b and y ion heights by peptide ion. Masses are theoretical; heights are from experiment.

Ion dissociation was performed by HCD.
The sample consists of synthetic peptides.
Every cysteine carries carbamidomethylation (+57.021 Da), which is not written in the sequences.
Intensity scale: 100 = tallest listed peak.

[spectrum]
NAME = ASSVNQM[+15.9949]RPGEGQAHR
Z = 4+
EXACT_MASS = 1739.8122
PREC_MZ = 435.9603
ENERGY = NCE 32
698.829;100(y12 2+) 577.778;40(y10 2+) 641.807;34(y11 2+) 159.076;28(b2) 175.119;26(y1) 504.260;24(y9 2+) 568.295;22(y5) 383.215;21(y3) 851.412;19(y8) 312.178;13(y2)
466.221;13(y12 3+) 748.363;12(y13 2+) 754.359;12(y7) 284.651;9(y5 2+) 511.274;9(y4) 426.210;7(y8 2+) 428.207;6(y11 3+) 156.593;4(y2 2+) 192.111;4(y3 2+) 385.521;4(y10 3+)
697.338;4(y6) 336.509;3(y9 3+) 499.244;3(y13 3+)

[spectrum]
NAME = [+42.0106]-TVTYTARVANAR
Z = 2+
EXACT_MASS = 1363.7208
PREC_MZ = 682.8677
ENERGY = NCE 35
246.156;100(y2) 175.119;62(y1) 344.182;28(b3) 1005.536;24(b9) 530.305;15(y5) 431.236;13(y4) 243.134;12(b2) 835.431;10(b7) 511.281;8(y9 2+) 1119.579;8(b10)
379.225;7(y7 2+) 611.339;7(y11 2+) 1190.616;7(b11) 561.804;6(y10 2+) 429.749;5(y8 2+) 858.490;5(y8) 360.199;4(y3) 608.293;4(b5) 934.499;4(b8) 507.245;3(b4)
757.443;3(y7) 343.706;2(y6 2+) 1021.554;2(y9)

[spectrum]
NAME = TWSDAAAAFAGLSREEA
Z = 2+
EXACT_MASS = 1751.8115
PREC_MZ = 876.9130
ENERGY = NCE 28
1050.521;100(y10) 979.484;96(y9) 1121.559;91(y11) 761.379;83(y7) 288.134;82(b2) 832.416;78(y8) 1465.692;60(y15) 1192.596;59(y12) 591.273;35(y5) 703.305;19(b7)
1263.633;18(y13) 1378.660;17(y14) 561.230;16(b5) 632.267;16(b6) 490.193;15(b4) 774.342;15(b8) 504.241;14(y4) 704.357;14(y6) 375.166;11(b3) 921.410;9(b9)
992.447;6(b10) 1405.686;5(b14) 767.868;3(b15 2+) 1049.469;3(b11) 348.140;2(y3) 826.389;2(y16 2+) 1162.553;2(b12) 1534.729;2(b15)

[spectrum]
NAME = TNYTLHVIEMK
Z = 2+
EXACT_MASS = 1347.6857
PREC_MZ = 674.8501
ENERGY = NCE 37
216.098;100(b2) 278.153;59(y2) 147.113;43(y1) 756.407;34(y6) 520.280;32(y4) 619.348;26(y5) 970.539;21(y8) 730.352;20(b6) 829.420;17(b7) 379.161;15(b3)
869.491;15(y7) 407.196;12(y3) 1133.602;10(y9) 378.707;9(y6 2+) 1071.547;7(b9) 480.209;6(b4) 942.504;6(b8) 593.293;4(b5) 435.249;3(y7 2+) 485.773;3(y8 2+)
567.305;3(y9 2+) 1202.587;2(b10)

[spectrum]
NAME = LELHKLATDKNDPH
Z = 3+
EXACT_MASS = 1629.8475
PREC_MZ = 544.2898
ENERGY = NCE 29
689.870;100(b12 2+) 253.130;83(y2) 156.077;31(y1) 243.134;17(b2) 694.868;12(y12 2+) 638.326;10(y11 2+) 759.389;6(y13 2+) 493.277;4(b4) 569.796;4(y10 2+) 575.335;4(b10 2+)
621.372;4(b5) 632.356;3(b11 2+) 734.456;3(b6) 305.651;2(y5 2+) 482.199;2(y4) 511.287;2(b9 2+) 610.294;2(y5) 725.321;2(y6) 738.396;2(b13 2+) 805.493;2(b7)
826.369;2(y7) 897.406;2(y8) 1010.490;2(y9) 1021.568;2(b9) 356.218;1(b3) 1138.585;1(y10)

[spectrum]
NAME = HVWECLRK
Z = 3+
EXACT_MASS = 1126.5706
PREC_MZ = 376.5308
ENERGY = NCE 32
237.135;100(b2) 576.329;80(y4) 705.371;60(y5) 416.298;56(y3) 303.214;33(y2) 423.214;31(b3) 147.113;24(y1) 552.257;22(b4) 288.668;20(y4 2+) 446.229;16(y6 2+)
891.451;16(y6) 413.189;5(b6 2+) 495.763;5(y7 2+) 208.653;4(y3 2+) 212.111;4(b3 2+) 712.287;2(b5)

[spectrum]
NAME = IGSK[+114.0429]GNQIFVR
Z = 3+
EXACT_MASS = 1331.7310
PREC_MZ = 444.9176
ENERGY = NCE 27
421.256;100(y3) 534.340;40(y4) 799.406;18(b7) 175.119;12(y1) 274.187;12(y2) 833.463;9(y7) 610.331;8(y10 2+) 662.398;8(y5) 171.113;7(b2) 400.206;7(b7 2+)
671.347;7(b6) 336.177;6(b6 2+) 581.820;5(y9 2+) 211.132;3(y3 2+) 500.283;3(b4) 538.304;3(y8 2+) 557.304;3(b5) 267.674;2(y4 2+) 776.441;2(y6)

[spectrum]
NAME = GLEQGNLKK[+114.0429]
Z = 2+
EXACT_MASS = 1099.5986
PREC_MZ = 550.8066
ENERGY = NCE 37
171.113;100(b2) 389.251;94(y2) 673.399;87(y5) 261.156;58(y1) 616.378;30(y4) 930.500;27(y7) 502.335;19(y3) 801.458;14(y6)

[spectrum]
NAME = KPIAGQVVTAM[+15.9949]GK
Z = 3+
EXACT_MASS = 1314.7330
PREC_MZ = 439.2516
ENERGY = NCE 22
523.254;100(y5) 694.425;66(b7) 595.356;59(b6) 622.323;43(y6) 422.207;16(y4) 311.665;14(y6 2+) 298.182;12(b6 2+) 347.716;12(b7 2+) 262.131;8(y5 2+) 721.391;8(y7)
793.493;5(b8) 351.170;4(y3) 397.250;4(b8 2+) 467.298;4(b5) 447.774;3(b9 2+) 339.239;2(b3) 361.199;2(y7 2+) 410.276;2(b4) 204.134;1(y2)

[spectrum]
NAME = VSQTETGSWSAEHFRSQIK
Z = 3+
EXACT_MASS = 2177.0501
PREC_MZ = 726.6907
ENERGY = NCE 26
932.453;100(y16 2+) 817.408;70(y14 2+) 881.929;51(y15 2+) 766.884;41(y13 2+) 1039.998;37(y18 2+) 996.482;33(y17 2+) 694.857;19(y11 2+) 187.108;12(b2) 416.214;10(b4) 545.257;10(b5)
738.373;7(y12 2+) 147.113;4(y1) 315.166;4(b3) 601.817;2(y10 2+) 646.304;2(b6) 790.358;2(b8)

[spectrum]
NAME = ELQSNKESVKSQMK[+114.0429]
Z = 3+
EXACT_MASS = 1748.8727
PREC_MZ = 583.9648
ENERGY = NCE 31
745.369;100(b13 2+) 754.380;96(y12 2+) 261.156;74(y1) 690.351;52(y11 2+) 243.134;25(b2) 392.196;25(y2) 735.382;22(y5) 607.287;17(y4) 679.849;16(b12 2+) 1015.505;13(b9)
371.193;12(b3) 615.820;12(b11 2+) 810.922;12(y13 2+) 921.482;12(y7) 829.405;11(b7) 589.814;10(y9 2+) 646.835;10(y10 2+) 916.437;7(b8) 700.362;6(b6) 1050.525;6(y8)
458.225;4(b4) 834.450;4(y6) 415.206;3(b7 2+)

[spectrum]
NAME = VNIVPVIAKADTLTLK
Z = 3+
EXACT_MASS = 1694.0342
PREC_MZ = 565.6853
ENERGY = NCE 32
635.392;100(y12 2+) 214.119;34(b2) 684.927;27(y13 2+) 327.203;15(b3) 1269.778;15(y12) 960.572;12(y9) 537.332;11(y10 2+) 741.469;11(y14 2+) 1073.656;10(y10) 761.440;9(y7)
798.490;8(y15 2+) 889.535;8(y8) 147.113;4(y1) 575.376;4(y5) 586.866;4(y11 2+) 260.197;3(y2) 690.403;3(y6) 361.245;2(y3) 445.271;2(y8 2+) 1172.725;2(y11)

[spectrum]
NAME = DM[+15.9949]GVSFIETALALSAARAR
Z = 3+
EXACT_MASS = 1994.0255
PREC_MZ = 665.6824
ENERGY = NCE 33
788.944;100(y15 2+) 866.989;60(y17 2+) 745.428;24(y14 2+) 263.070;23(b2) 320.091;20(b3) 671.894;18(y13 2+) 615.352;14(y12 2+) 838.478;11(y16 2+) 550.830;8(y11 2+) 419.159;4(b4)
175.119;3(y1) 815.485;3(y8) 631.363;2(y6) 744.448;2(y7) 928.569;2(y9) 500.307;1(y10 2+) 999.606;1(y10) 1229.696;1(y12)